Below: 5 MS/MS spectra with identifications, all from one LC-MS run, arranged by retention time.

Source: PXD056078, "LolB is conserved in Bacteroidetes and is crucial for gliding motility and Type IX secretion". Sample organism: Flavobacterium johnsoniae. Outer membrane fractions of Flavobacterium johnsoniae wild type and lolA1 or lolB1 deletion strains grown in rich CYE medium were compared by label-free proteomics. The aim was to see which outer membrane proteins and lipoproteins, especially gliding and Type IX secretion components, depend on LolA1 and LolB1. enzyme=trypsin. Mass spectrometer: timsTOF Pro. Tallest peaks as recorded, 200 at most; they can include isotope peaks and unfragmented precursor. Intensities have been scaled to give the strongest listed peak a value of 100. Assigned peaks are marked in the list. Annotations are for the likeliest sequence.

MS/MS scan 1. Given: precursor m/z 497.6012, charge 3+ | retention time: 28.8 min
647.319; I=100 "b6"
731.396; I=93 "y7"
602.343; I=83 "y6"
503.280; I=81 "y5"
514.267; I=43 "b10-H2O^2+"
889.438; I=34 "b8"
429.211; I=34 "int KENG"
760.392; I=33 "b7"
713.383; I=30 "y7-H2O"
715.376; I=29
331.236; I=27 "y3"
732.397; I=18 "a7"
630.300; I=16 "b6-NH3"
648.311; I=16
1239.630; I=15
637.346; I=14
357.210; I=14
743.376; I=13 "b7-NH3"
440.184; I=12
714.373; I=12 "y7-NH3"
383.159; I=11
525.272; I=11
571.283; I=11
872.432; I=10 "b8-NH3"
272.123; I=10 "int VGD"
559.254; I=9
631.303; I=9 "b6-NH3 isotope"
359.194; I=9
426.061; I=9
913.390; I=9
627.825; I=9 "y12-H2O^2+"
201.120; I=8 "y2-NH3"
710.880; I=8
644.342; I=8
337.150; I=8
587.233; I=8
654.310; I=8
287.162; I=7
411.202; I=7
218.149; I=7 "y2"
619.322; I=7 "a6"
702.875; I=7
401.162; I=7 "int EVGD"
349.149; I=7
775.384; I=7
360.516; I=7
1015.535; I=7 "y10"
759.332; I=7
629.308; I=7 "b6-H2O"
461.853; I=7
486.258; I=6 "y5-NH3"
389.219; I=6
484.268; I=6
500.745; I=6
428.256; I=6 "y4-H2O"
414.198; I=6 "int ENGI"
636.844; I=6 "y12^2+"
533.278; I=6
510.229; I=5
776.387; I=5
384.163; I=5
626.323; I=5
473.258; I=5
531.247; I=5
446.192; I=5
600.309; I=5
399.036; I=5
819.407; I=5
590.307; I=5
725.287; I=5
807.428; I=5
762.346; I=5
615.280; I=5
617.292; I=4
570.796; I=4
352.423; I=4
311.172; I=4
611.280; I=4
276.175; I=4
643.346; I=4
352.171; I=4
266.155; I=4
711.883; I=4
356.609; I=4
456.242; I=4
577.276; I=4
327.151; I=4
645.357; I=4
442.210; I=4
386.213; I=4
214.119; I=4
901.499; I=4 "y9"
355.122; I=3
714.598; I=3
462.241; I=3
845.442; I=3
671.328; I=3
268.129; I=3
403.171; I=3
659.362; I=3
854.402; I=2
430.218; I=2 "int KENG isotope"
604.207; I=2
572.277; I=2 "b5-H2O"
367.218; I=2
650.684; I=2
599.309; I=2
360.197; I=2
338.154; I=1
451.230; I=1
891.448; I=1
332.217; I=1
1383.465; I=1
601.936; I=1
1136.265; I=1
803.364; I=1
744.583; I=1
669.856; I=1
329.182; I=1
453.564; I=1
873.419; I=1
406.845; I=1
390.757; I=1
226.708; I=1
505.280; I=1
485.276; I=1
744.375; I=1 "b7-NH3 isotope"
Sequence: AFKENGIEVGDIAK [near certain]

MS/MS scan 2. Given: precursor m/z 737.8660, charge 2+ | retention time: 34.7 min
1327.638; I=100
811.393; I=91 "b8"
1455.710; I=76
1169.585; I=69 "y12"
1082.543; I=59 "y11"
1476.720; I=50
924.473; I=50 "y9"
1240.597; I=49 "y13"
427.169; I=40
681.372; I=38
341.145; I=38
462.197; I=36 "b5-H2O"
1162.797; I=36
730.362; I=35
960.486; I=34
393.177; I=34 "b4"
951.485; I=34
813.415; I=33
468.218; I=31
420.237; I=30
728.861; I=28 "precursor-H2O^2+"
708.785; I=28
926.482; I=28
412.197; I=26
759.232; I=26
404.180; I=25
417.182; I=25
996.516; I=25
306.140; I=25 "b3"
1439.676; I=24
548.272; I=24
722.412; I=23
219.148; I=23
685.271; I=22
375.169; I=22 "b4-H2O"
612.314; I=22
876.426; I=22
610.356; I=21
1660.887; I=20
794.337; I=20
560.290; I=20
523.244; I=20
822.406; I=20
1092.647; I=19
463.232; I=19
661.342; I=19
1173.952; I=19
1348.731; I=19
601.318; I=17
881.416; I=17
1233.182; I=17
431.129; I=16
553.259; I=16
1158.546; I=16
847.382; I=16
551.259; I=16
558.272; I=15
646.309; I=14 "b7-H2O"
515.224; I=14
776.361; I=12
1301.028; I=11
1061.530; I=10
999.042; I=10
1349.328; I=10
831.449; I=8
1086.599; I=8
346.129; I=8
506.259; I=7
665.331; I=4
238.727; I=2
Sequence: SFASSALFTTGSNGK [very likely]

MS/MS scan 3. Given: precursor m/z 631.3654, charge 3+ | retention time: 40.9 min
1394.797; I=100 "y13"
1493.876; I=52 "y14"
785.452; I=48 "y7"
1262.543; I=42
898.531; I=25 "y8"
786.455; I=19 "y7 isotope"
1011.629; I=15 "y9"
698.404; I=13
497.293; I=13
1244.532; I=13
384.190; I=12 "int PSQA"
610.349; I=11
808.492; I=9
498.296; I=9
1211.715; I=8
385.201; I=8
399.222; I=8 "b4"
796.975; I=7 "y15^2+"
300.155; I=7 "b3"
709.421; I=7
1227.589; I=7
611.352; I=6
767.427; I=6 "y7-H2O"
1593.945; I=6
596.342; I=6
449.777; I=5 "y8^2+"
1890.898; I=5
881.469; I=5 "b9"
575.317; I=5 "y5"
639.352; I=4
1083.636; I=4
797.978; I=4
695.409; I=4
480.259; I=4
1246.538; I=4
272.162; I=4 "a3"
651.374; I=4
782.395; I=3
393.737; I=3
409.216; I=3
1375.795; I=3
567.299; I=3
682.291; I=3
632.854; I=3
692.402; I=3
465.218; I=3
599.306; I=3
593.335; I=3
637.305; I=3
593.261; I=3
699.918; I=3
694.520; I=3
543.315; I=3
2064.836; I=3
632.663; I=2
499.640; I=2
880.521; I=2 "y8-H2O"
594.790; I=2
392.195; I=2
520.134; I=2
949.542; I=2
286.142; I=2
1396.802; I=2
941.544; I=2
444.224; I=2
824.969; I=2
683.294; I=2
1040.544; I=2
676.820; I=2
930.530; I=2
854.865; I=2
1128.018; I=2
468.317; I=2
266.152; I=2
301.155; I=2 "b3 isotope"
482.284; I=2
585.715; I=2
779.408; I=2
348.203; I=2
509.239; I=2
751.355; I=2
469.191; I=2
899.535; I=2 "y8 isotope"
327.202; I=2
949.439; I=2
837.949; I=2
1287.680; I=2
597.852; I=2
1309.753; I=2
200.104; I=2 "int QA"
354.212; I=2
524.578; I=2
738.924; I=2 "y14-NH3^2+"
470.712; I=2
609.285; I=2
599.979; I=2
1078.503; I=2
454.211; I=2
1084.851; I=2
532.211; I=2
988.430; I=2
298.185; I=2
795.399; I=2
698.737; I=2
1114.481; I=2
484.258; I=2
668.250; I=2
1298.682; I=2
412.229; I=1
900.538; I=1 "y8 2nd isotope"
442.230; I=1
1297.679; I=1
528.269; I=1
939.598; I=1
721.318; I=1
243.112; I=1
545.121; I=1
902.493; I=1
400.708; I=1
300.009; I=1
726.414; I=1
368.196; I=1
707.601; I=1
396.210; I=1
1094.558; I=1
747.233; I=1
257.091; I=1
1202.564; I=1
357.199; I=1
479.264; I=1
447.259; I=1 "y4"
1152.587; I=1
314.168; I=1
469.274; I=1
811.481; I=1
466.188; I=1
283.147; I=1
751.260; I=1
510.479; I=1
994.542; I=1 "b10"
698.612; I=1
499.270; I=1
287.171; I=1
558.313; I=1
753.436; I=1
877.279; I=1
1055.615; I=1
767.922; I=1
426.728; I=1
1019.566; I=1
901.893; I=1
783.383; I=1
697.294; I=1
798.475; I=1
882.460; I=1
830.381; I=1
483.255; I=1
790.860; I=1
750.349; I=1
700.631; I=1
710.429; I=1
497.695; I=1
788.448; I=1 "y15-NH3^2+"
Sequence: DAIVVPSQAIIPIQDGKK [very likely]

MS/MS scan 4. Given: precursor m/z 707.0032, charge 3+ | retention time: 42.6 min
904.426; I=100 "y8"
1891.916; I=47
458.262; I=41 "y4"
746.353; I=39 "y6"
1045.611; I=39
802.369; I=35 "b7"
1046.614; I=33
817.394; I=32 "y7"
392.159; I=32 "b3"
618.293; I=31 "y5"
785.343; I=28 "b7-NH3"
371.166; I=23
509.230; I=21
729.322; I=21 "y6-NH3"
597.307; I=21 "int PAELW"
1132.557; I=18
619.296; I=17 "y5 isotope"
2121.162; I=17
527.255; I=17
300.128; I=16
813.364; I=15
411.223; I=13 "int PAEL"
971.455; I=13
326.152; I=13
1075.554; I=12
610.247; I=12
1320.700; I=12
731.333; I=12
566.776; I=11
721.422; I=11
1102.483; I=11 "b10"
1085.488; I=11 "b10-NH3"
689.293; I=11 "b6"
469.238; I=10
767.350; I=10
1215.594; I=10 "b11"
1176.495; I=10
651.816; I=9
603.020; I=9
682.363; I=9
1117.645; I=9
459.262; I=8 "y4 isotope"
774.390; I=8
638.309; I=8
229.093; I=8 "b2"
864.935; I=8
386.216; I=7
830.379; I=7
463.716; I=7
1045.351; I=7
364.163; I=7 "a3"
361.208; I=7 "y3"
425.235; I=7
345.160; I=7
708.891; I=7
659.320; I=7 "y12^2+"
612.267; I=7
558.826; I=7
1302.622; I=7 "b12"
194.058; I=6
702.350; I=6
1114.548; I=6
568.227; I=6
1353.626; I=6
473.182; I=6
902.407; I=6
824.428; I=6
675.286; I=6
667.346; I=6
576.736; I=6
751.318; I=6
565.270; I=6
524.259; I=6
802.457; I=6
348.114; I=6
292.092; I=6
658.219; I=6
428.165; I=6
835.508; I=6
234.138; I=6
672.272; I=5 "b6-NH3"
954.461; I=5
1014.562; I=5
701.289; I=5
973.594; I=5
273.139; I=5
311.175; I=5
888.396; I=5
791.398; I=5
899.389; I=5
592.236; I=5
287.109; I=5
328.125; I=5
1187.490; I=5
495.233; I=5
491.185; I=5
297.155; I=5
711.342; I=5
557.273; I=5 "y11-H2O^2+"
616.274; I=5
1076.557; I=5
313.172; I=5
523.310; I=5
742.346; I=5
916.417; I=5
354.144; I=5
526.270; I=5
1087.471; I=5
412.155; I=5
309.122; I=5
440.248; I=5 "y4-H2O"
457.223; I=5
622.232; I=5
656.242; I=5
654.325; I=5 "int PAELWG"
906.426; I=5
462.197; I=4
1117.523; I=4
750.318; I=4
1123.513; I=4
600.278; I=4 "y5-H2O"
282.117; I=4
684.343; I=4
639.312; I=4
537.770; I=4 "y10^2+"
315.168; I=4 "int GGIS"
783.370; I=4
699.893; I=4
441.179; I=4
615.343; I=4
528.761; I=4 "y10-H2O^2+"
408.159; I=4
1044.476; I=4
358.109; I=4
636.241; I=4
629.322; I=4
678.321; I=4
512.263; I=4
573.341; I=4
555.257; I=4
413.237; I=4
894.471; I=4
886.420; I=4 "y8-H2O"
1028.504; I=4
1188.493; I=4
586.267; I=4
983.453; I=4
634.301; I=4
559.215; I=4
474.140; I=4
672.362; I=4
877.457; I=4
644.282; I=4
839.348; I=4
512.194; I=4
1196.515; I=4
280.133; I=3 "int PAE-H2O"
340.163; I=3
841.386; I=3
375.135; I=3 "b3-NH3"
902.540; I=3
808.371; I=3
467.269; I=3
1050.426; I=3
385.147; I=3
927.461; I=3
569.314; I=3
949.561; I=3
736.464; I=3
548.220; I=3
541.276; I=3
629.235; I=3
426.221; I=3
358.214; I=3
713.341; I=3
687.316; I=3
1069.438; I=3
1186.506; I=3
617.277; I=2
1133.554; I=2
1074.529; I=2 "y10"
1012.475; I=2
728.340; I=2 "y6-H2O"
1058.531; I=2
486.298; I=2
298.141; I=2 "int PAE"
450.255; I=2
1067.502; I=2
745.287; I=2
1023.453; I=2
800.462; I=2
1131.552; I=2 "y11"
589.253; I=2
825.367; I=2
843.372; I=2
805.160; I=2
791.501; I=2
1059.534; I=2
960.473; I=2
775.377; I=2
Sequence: NNYPAELWGGISAQC(cam)PVDK [near certain]

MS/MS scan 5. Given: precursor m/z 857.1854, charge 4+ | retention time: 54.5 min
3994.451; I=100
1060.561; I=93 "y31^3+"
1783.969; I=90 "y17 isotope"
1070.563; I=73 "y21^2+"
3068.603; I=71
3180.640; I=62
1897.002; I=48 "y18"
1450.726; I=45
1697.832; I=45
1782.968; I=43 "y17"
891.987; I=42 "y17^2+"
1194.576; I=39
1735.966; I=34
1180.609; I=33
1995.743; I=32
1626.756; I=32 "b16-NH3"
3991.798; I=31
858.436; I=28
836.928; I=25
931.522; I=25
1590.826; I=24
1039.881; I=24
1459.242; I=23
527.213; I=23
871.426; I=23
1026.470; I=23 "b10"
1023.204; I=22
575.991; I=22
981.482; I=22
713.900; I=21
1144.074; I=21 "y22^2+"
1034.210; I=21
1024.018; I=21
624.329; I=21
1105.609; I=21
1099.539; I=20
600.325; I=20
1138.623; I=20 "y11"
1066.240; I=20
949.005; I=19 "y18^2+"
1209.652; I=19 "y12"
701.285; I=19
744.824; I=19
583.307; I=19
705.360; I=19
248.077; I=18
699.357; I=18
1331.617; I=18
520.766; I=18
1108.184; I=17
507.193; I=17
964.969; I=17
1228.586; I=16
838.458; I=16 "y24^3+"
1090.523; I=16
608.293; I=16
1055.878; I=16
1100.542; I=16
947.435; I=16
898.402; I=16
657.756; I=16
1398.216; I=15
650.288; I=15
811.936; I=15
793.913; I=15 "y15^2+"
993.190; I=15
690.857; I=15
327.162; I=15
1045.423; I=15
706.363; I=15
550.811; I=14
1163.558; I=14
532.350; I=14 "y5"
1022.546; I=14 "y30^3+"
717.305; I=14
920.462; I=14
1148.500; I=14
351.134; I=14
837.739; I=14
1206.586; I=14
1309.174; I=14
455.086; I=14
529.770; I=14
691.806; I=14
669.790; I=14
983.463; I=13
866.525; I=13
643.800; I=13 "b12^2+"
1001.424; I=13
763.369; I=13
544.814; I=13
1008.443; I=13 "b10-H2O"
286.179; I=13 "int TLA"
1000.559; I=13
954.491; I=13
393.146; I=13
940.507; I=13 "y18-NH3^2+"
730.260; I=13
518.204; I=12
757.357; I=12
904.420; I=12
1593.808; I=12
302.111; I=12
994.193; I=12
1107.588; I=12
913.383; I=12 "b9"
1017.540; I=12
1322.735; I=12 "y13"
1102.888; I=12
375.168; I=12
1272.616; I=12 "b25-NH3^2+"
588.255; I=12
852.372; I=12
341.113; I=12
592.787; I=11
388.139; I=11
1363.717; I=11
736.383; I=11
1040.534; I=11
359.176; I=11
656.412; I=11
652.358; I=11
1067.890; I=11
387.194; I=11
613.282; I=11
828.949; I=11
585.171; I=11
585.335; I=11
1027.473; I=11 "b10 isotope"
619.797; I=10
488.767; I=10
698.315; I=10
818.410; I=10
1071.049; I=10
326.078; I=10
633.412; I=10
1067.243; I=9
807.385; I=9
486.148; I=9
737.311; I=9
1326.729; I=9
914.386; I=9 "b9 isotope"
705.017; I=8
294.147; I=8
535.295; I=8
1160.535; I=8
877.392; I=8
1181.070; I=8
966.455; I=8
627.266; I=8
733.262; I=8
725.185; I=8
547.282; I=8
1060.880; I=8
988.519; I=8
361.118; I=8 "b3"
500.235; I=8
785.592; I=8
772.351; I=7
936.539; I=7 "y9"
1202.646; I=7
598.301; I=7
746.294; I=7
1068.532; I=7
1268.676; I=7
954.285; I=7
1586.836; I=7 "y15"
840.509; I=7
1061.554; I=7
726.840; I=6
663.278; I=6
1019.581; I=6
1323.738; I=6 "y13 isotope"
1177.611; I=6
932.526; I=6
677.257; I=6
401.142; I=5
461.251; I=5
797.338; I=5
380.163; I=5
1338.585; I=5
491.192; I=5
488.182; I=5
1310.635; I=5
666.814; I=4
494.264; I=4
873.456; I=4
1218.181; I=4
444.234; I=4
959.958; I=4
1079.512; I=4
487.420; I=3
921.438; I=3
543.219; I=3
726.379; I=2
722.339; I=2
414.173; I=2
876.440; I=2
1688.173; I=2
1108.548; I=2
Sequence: DMNAGSVHTLIM(ox)SGVNPVYTLADSASFVSGLKK [very likely]